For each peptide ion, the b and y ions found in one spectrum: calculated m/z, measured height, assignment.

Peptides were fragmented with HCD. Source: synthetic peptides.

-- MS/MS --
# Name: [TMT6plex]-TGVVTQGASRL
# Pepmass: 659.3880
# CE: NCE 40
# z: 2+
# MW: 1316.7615
ProductMz;RelativeIntensity;Ion
288.20;18;y2
375.24;10;y3
446.27;4;y4
487.31;69;b3
503.29;18;y5
586.38;100;b4
593.84;36;b10++
631.35;15;y6
687.42;48;b5
732.40;25;y7
815.48;23;b6
831.47;7;y8
872.50;32;b7
943.54;19;b8
1030.57;18;b9

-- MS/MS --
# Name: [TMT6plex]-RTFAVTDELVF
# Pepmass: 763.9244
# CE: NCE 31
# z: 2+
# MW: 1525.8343
ProductMz;RelativeIntensity;Ion
166.09;4;y1
265.15;6;y2
402.75;1;b5++
453.27;2;b6++
510.79;45;b7++
575.31;100;b8++
631.85;99;b9++
681.38;40;b10++
705.42;1;b4
804.49;4;b5
905.54;1;b6
1020.57;9;b7
1149.61;29;b8
1262.69;21;b9
1361.76;2;b10

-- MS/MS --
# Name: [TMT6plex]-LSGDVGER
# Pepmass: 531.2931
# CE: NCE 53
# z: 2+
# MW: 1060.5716
ProductMz;RelativeIntensity;Ion
175.12;100;y1
304.16;5;y2
343.25;16;b1
361.18;7;y3
430.29;7;b2
460.25;43;y4
487.31;8;b3
602.33;58;b4
632.30;1;y6
701.40;2;b5
719.33;3;y7
758.42;2;b6

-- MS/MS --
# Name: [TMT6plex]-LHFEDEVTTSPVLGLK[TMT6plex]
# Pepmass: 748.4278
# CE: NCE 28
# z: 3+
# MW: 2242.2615
ProductMz;RelativeIntensity;Ion
343.25;1;b1
376.28;25;y1
378.72;2;b4++
428.30;42;y6++
436.23;10;b5++
471.81;7;y7++
480.31;6;b2
489.36;18;y2
500.75;60;b6++
546.38;100;y3
550.28;49;b7++
600.81;30;b8++
627.38;3;b3
651.33;6;b9++
659.47;46;y4
694.85;8;b10++
743.37;3;b11++
756.42;4;b4
758.53;11;y5
792.91;14;b12++
849.45;7;b13++
855.59;85;y6
871.45;4;b5
877.96;4;b14++
942.62;16;y7
1000.49;9;b6
1043.67;9;y8
1099.56;17;b7
1144.71;6;y9
1200.61;7;b8
1301.66;3;b9
1388.69;10;b10

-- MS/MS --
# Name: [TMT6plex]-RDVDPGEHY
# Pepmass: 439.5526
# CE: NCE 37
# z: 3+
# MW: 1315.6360
ProductMz;RelativeIntensity;Ion
182.08;12;y1
193.64;2;b1++
251.15;26;b2++
300.69;3;b3++
319.14;10;y2
358.20;100;b4++
386.27;2;b1
406.73;4;b5++
435.24;14;b6++
499.76;14;b7++
501.30;3;b2
505.20;2;y4
600.37;2;b3
602.26;6;y5
715.39;19;b4
869.47;3;b6
998.51;4;b7

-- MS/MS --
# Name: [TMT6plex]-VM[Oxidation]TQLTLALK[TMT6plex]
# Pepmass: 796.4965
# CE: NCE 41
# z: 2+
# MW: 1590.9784
ProductMz;RelativeIntensity;Ion
329.24;80;b1
376.28;100;y1
444.31;1;y6++
476.27;11;b2
489.36;60;y2
560.40;58;y3
577.32;6;b3
673.48;33;y4
705.38;14;b4
774.53;31;y5
818.46;6;b5
887.61;15;y6
919.51;7;b6
1015.67;22;y7
1032.60;3;b7
1103.63;2;b8
1116.72;6;y8

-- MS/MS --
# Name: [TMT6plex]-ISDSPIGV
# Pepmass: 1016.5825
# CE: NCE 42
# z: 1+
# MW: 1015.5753
ProductMz;RelativeIntensity;Ion
175.11;1;y2
288.19;2;y3
343.25;34;b1
385.24;2;y4
430.29;18;b2
545.31;100;b3
632.35;17;b4
729.40;5;b5
842.48;1;b6
899.50;1;b7

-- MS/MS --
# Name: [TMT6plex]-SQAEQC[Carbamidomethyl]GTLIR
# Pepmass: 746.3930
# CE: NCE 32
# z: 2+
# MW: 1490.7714
ProductMz;RelativeIntensity;Ion
175.12;100;y1
288.20;10;y2
317.20;43;b1
401.29;7;y3
445.26;39;b2
502.33;4;y4
516.30;29;b3
559.36;15;y5
645.34;60;b4
719.39;17;y6
773.40;45;b5
847.45;44;y7
933.43;17;b6
976.49;23;y8
990.45;15;b7
1047.53;41;y9
1091.50;40;b8
1175.58;32;y10
1204.58;39;b9
1317.67;36;b10

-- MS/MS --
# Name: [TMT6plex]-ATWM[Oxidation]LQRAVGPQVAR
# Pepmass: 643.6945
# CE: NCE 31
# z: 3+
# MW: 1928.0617
ProductMz;RelativeIntensity;Ion
175.12;100;y1
246.16;18;y2
285.67;3;y5++
301.21;23;b1
314.18;5;y6++
345.22;6;y3
402.26;19;b2
473.28;3;y4
541.31;4;y10++
566.81;18;b7++
570.34;26;y5
588.33;26;b3
597.86;14;y11++
602.33;5;b8++
627.36;68;y6
651.86;13;b9++
671.37;25;y12++
680.37;21;b10++
726.43;24;y7
735.37;12;b4
792.93;15;b12++
797.46;40;y8
842.46;4;b13++
848.45;8;b5
877.98;7;b14++
976.51;3;b6

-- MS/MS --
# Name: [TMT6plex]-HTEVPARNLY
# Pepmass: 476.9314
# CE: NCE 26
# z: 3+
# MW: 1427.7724
ProductMz;RelativeIntensity;Ion
182.08;4;y1
234.64;4;b2++
299.16;37;b3++
348.70;13;b4++
367.20;34;y6++
416.74;2;y7++
468.28;4;b2
565.31;2;y4
567.81;5;b8++
597.32;45;b3
624.36;8;b9++
636.35;8;y5
696.39;19;b4
733.40;100;y6
832.47;7;y7
961.51;1;y8

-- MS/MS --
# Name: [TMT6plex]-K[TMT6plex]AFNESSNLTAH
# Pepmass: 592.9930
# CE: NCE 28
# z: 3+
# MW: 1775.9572
ProductMz;RelativeIntensity;Ion
156.08;100;y1
227.11;29;y2
294.22;2;b1++
328.16;8;y3
329.74;2;b2++
403.27;3;b3++
441.25;1;y4
460.29;3;b4++
524.81;7;b5++
568.33;5;b6++
611.85;8;b7++
668.87;32;b8++
725.41;23;b9++
775.93;26;b10++
811.45;21;b11++

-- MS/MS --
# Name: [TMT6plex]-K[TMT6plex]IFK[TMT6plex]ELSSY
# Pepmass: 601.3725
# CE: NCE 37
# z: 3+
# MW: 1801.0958
ProductMz;RelativeIntensity;Ion
182.08;53;y1
269.11;36;y2
294.22;64;b1++
350.76;45;b2++
356.15;9;y3
424.29;32;b3++
587.43;43;b1
602.92;28;b4++
667.44;100;b5++
700.51;17;b2
723.99;40;b6++
767.50;45;b7++
811.02;15;b8++
847.58;13;b3
955.53;34;y6
1102.60;51;y7
1215.68;49;y8

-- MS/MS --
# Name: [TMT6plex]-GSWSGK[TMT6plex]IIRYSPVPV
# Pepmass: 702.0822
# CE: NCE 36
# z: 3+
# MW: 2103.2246
ProductMz;RelativeIntensity;Ion
215.14;100;y2
287.19;2;b1
374.22;3;b2
531.31;5;b6++
560.30;2;b3
587.85;9;b7++
644.39;7;b8++
647.34;1;b4
722.45;3;b9++
772.97;1;y12++
803.98;2;b10++
817.46;3;y7
847.49;9;b11++
866.01;3;y13++
896.02;8;b12++
909.53;2;y14++
930.54;2;y8
945.55;29;b13++